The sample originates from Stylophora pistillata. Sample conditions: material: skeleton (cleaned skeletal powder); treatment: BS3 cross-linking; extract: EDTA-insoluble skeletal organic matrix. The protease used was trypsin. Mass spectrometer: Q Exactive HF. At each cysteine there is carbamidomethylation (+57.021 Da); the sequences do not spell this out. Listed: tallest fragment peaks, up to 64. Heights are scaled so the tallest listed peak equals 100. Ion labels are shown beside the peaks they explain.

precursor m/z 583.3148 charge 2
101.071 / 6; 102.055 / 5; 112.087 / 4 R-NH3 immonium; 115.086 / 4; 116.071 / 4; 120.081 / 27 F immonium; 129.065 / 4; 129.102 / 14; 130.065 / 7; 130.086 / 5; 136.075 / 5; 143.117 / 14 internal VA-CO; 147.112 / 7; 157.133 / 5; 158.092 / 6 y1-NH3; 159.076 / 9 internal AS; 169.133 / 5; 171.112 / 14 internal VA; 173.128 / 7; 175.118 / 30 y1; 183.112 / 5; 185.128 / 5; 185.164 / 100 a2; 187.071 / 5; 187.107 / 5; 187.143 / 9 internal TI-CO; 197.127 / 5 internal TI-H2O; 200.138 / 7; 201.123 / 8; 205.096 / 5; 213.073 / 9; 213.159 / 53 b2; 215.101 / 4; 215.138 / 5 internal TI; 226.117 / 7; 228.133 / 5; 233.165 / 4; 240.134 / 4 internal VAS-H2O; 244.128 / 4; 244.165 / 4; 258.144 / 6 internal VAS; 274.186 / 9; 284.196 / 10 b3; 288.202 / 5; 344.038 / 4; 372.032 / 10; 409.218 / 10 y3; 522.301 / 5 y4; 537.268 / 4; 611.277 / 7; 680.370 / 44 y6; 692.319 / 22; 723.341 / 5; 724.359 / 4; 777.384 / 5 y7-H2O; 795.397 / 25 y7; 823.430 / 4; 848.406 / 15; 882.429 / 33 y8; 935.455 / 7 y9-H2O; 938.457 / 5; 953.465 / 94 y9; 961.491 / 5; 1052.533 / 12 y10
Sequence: IVASN[Deamidated]GTIFSR
ID confidence: 99%
Modifications: deamidation on N5
Formula: C51H84N14O17
Theoretical neutral mass: 1164.6139 Da
Intensity explained: 68%
Bond coverage: 8 of 10
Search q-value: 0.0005